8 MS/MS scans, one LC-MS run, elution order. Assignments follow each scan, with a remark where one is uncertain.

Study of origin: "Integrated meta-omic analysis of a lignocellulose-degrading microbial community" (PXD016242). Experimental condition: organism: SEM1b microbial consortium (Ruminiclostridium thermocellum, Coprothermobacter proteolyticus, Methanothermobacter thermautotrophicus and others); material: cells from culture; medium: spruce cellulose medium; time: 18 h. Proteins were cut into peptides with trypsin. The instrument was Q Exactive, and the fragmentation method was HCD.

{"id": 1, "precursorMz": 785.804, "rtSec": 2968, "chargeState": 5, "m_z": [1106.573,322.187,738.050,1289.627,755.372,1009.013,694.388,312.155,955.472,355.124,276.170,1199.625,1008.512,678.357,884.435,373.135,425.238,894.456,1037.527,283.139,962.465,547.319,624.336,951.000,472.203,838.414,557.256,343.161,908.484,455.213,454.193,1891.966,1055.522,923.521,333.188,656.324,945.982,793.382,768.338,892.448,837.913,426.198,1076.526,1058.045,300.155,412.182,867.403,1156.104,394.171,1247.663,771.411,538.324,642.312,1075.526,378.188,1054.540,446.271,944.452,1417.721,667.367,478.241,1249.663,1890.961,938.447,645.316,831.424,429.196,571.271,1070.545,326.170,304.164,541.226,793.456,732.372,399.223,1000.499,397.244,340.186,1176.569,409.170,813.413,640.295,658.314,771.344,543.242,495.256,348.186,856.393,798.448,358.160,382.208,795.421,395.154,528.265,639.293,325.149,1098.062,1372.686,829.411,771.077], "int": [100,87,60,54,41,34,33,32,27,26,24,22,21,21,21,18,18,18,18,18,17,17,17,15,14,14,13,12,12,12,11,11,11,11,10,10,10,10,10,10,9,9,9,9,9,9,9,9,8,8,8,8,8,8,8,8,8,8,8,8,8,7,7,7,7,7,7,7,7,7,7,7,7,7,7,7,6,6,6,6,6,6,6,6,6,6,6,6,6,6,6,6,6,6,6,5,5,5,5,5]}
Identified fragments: y2 +FR 322.187, y5 +QID 678.357, y6 +D 793.382, y7 +V 892.448, y8 +Y 1055.522, y8^2 528.265, y10 +PH 1289.627, y10^2 645.316, y11 +K 1417.721, y13^2 +EQ 837.913, y14^2 +L 894.456, y15^2 +L 951.000, y16^2 +D 1008.512, y17^2 +V 1058.045, y18^2 +P 1106.573, y18^3 738.050, y19^2 +V 1156.104, y19^3 771.077, y20^2 +S 1199.625, b5 557.256, b6 +V 656.324, b8 +EV 884.435, b9 +A 955.472, b10 +V 1054.540, y18-NH3^2 1098.062, b6-NH3 639.293, b7-NH3 768.338, b8-NH3 867.403, b9-NH3 938.447, int(EVA) 300.155, int(PVD) 312.155, int(NEV-H2O) 325.149, int(NEV) 343.161, int(ENE-H2O) 355.124, int(EVE) 358.160, int(ENE) 373.135, int(VEVA) 399.223, int(PVDL) 425.238, int(AVEE) 429.196, int(ENEV) 472.203, int(PVDLL) 538.324, int(PVDLLE) 667.367, b6-NH3 isotope 640.295, y19^3 isotope 771.411, y13^2 isotope 838.414, y16^2 isotope 1009.013
Proposed peptide: ALENEVEVAVEENVSVPVDLLEQKPHYVDQIDFR as its M+2 isotope, 0.95

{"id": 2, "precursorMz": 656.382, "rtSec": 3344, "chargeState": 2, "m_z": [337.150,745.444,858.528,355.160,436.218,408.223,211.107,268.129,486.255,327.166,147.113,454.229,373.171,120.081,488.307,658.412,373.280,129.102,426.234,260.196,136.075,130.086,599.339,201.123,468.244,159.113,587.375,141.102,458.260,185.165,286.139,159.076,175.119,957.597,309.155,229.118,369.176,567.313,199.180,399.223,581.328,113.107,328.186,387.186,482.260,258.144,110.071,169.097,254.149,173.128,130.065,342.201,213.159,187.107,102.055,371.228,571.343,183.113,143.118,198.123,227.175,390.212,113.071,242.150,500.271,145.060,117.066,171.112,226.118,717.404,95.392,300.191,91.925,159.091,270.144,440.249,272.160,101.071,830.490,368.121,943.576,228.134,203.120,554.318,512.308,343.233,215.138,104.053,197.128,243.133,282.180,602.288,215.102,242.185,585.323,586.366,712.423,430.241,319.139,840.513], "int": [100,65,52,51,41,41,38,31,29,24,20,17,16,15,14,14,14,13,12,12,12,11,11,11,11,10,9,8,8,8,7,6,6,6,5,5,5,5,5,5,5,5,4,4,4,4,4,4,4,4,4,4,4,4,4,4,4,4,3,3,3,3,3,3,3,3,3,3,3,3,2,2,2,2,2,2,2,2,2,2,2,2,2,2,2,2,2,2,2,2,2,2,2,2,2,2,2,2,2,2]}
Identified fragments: y1 +K 147.113, y2 +I 260.196, y3 +L 373.280, y4 +D 488.307, y5 +V 587.375, y6 +A 658.412, y7 +S 745.444, y8 +I 858.528, y9 +V 957.597, b2 +LN[Ammonia-loss] 211.107, b3 +G 268.129, b4 +S 355.160, b5 +V 454.229, b6 +I 567.313, y1-H2O 129.102, y1-NH3 130.086, y2-H2O 242.185, y8-H2O 840.513, b4-H2O 337.150, b5-H2O 436.218, a2 183.113, a4 327.166, a5 426.234, int(GS-CO) 117.066, int(AV-CO) 143.118, int(GS) 145.060, int(SA) 159.076, int(SV-CO) 159.113, int(SV-H2O) 169.097, int(AV) 171.112, int(IS-CO) 173.128, int(VI-CO) 185.165, int(SV) 187.107, int(LI-CO) 199.180, int(IS) 201.123, int(VI) 213.159, int(VD) 215.102, int(LI) 227.175, int(DL) 229.118, int(ISA-H2O) 254.149, int(SAV) 258.144, int(ISA) 272.160, int(SVI-H2O) 282.180, int(AVD) 286.139, int(SVI) 300.191, int(VDL) 328.186, int(DLI) 342.201, int(VISA) 371.228, int(SAVD) 373.171, int(AVDL) 399.223
Proposed peptide: LN[Ammonia-loss]GSVISAVDLIK, 0.70

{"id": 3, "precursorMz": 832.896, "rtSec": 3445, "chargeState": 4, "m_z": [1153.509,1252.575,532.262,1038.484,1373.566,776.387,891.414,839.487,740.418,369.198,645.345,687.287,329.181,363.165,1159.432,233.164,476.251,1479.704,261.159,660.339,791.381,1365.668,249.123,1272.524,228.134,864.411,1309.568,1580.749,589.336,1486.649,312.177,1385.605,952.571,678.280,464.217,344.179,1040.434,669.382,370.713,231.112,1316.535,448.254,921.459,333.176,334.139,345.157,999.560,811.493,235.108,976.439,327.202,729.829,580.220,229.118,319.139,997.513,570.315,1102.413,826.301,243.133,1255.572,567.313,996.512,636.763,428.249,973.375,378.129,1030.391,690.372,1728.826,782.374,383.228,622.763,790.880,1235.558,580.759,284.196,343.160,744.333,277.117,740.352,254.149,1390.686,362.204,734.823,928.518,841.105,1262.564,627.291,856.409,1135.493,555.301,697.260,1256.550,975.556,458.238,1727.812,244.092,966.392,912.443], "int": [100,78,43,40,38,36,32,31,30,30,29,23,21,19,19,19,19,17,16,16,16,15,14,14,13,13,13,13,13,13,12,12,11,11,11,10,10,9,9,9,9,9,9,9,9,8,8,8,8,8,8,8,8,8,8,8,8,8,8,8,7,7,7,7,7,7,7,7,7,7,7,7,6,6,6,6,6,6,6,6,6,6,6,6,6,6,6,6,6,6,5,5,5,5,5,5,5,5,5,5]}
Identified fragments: y2 +HR 312.177, y3 +G 369.198, y4 +Y 532.262, y5 +L 645.345, y6 +M 776.387, y7 +D 891.414, y8 +F 1038.484, y9 +D 1153.509, y10 +V 1252.575, y11 +L 1365.668, y12 +N 1479.704, y12^2 740.352, y13 +T 1580.749, y13^2 790.880, y14 +F 1727.812, y14^2 864.411, b3 +TLE 344.179, b8 1040.434, b10 +FE 1316.535, b11 +G 1373.566, b11^2 687.287, b12 +I 1486.649, y9-H2O 1135.493, y10-NH3 1235.558, y15-NH3^2 912.443, b8-CH4SO 976.439, b11-CH4SO 1309.568, b11-H2O^2 678.280, b12-H2O^2 734.823, int(NL) 228.134, int(FT-H2O) 231.112, int(LF-CO) 233.164, int(LE) 243.133, int(FT) 249.123, int(LF) 261.159, int(FE) 277.117, int(GIL) 284.196, int(NLV) 327.202, int(TNL) 329.181, int(FEG) 334.139, int(FTN-H2O) 345.157, int(LFT) 362.204, int(FTN) 363.165, int(DDF) 378.129, int(TNLV) 428.249, int(LFTN) 476.251, y13^2 isotope 791.381, y14 isotope 1728.826
Proposed peptide: TLEYM[Oxidation]RDDFEGILFTNLVDFDMLYGHR as its M+2 isotope, 0.99

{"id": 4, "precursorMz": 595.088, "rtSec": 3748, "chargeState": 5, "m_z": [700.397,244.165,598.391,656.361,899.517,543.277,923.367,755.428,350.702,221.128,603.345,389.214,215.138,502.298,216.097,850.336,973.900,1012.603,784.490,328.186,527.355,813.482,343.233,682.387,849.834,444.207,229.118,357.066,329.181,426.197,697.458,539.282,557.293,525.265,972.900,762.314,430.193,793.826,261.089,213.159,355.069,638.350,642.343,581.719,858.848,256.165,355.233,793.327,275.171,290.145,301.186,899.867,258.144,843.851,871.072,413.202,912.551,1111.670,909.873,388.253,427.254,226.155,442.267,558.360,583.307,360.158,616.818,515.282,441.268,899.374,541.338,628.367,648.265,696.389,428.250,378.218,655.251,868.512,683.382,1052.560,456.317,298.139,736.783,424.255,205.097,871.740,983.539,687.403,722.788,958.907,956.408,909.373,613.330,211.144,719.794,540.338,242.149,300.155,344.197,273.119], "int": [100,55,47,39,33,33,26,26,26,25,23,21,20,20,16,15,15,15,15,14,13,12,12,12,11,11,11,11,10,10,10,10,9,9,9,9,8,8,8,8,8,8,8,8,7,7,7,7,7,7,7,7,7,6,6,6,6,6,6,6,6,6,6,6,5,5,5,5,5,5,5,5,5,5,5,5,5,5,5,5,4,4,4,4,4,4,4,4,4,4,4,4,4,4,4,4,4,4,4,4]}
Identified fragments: y2 +DR 290.145, y3 +V 389.214, y4 +I 502.298, y5 +T 603.345, y6 +P 700.397, y6^2 350.702, y7 +L 813.482, y8 +V 912.551, b2 +LT 215.138, b11^2 648.265, b13^2 +ID 762.314, b14^2 +Y 843.851, y2-NH3 273.119, y6-H2O 682.387, b3-H2O 344.197, int(IVD) 328.186, int(MEV) 360.158
Proposed peptide: LTFGIENTHEDIDYLMEVLPTIVDR, carrying a calcium ion in place of two protons (+37.947 Da) at an undetermined site, 0.40

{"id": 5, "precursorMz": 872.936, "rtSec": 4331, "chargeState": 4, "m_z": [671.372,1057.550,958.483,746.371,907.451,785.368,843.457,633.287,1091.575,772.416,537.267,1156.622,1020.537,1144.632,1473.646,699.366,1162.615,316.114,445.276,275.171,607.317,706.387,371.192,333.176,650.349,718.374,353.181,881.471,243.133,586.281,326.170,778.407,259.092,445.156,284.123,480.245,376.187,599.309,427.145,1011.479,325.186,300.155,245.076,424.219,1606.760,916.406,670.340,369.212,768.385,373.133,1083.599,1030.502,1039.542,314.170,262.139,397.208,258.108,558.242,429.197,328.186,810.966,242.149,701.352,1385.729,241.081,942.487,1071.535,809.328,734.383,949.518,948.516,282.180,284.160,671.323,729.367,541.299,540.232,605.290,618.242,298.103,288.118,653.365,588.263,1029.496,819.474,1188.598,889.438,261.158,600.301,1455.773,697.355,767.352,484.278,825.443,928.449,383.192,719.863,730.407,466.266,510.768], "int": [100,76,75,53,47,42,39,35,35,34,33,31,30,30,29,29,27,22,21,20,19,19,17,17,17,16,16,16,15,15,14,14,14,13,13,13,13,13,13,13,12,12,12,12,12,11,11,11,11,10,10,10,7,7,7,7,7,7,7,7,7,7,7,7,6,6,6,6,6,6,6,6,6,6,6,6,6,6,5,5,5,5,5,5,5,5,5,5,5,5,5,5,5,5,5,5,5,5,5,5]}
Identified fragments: y3 +GAK 275.171, y5 +GI 445.276, y7 +PE 671.372, y8 +T 772.416, y9 +A 843.457, y10 +D 958.483, y11 +V 1057.550, y12 +V 1156.622, y15 +ADI 1455.773, b2 +LF 261.158, b3 +D 376.187, b6 +EAG 633.287, b7 +I 746.371, b9 +PV 942.487, y7-H2O 653.365, y9-H2O 825.443, y11-H2O 1039.542, a6 605.290, a7 718.374, int(AGI) 242.149, int(EAG) 258.108, int(PEG) 284.123, int(PVS) 284.160, int(DAT) 288.118, int(DEA-H2O) 298.103, int(ADI) 300.155, int(VVD) 314.170, int(DEA) 316.114, int(DIV) 328.186, int(EAGI) 371.192, int(DEAG) 373.133, int(PEGI) 397.208, int(EADI) 429.197, int(EEAD) 445.156, int(PVSGTV) 541.299
Proposed peptide: LFDEAGIPVSGTVEDMLEEADIVVDATPEGIGAK as its M+1 isotope, 0.90

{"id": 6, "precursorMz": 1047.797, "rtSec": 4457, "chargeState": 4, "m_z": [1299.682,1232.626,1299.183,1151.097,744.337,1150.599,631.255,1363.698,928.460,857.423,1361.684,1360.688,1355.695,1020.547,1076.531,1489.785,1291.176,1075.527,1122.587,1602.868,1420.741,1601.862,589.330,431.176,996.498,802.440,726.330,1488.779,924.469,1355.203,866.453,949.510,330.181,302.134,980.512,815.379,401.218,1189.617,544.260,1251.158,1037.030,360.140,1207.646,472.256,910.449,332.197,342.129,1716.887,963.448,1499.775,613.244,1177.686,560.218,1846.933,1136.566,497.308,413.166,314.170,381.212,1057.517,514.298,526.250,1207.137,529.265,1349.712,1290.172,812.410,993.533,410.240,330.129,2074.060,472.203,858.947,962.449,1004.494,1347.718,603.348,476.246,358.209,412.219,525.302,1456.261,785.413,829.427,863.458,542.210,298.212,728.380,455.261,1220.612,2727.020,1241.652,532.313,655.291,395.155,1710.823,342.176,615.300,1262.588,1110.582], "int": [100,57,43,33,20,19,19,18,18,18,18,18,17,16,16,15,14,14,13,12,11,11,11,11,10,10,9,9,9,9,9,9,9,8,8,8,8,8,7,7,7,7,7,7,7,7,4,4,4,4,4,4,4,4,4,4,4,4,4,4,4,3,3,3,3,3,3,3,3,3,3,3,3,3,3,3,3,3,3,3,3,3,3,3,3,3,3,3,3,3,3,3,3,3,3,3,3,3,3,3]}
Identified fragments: y4 476.246, y5 +L 589.330, y7 +NV 802.440, y8 +F 949.510, y9 +A 1020.547, y11 +PD 1232.626, y12 +Q 1360.688, y13 +K 1488.779, y14 +I 1601.862, y15 +D 1716.887, y15^2 858.947, y18^2 +NLE 1037.030, y21^2 +GGI 1150.599, y22^2 +L 1207.137, y24^2 +PS 1299.183, y24^3 866.453, y25^2 +E 1363.698, b3 +AET 302.134, b4 +E 431.176, b5 +E 560.218, b6 +A 631.255, b7 +I 744.337, b8 +L 857.423, b9 +A 928.460, b10 +F 1075.527, y7-NH3 785.413, y23-H2O^2 1241.652, y24-H2O^2 1290.172, b4-H2O 413.166, b5-H2O 542.210, b6-H2O 613.244, b7-H2O 726.330, b9-H2O 910.449, b10-H2O 1057.517, b35-NH3^2 1846.933, a8 829.427, int(AIL) 298.212, int(EAI) 314.170, int(EEA) 330.129, int(LAF) 332.197, int(ETE-H2O) 342.129, int(GGIN) 342.176, int(ETE) 360.140, int(PSLGG) 412.219, int(NLED) 472.203, int(PSLGGI) 525.302, b10 isotope 1076.531, y21^2 isotope 1151.097, y22^2 isotope 1207.646, y24^2 isotope 1299.682, y12 isotope 1361.684, y13 isotope 1489.785, y14 isotope 1602.868
Proposed peptide: AETEEAILAFLSAIEPSLGGINLEDIKQPDAFNVLTEAR as its M+3 isotope, 0.95

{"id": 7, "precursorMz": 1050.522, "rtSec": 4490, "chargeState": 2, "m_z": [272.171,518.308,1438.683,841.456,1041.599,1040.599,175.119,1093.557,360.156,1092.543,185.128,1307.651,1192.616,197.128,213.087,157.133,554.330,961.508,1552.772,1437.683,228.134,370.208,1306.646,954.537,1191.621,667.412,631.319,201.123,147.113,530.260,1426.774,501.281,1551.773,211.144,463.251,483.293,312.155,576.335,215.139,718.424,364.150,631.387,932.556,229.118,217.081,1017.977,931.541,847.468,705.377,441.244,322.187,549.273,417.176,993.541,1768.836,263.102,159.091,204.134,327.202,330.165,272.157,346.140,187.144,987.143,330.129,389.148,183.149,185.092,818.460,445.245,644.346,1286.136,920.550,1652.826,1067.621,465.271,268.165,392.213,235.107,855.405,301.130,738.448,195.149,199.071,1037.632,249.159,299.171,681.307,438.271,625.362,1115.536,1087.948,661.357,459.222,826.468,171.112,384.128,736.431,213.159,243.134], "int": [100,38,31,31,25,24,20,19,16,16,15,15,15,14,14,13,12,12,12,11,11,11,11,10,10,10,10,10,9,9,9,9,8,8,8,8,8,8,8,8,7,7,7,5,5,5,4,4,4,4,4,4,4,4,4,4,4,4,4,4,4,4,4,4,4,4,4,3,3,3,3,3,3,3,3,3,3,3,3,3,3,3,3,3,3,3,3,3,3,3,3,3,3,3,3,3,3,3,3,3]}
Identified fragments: y1 +R 175.119, y2 +F 322.187, y4 +PV 518.308, y5 +L 631.387, y6 +S 718.424, y7 +E 847.468, y8 +N 961.508, y9 +M 1092.543, y10 +V 1191.621, y11 +D 1306.646, y12 +M 1437.683, b2 +AI 185.128, b6 661.357, y4-NH3 501.281, b5-H2O 530.260, a2 157.133, int(DTL-H2O) 312.155, int(DTL) 330.165, int(MDV) 346.140, int(LMD) 360.156, int(FDT) 364.150, y10 isotope 1192.616, y11 isotope 1307.651, y12 isotope 1438.683
Proposed peptide: AIFDTLMDVMNESLPVFR as its M+2 isotope, 0.99

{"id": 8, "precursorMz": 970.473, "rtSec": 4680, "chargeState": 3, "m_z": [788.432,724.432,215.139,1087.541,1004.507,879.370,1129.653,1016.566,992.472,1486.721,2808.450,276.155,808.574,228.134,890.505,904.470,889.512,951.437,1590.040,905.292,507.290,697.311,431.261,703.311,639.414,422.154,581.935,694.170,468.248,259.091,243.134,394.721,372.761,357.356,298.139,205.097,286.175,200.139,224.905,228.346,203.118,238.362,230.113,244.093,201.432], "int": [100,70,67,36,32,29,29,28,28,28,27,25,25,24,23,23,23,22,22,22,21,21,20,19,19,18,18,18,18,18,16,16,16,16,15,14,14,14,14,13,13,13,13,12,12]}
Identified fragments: y4 431.261, y7 +PM[Oxidation]I 788.432, y7^2 394.721, y9 +TD 1004.507, y13 1486.721, b2 +TL 215.139, b3 +A 286.175, b8 879.370, y2-H2O 200.139, y7-CH4SO 724.432, b10-H2O 1087.541, int(GIG) 228.134
Proposed peptide: TLAEEGYDLIFGIGFMFTDPM[Oxidation]INVAK as its M+1 isotope, 0.90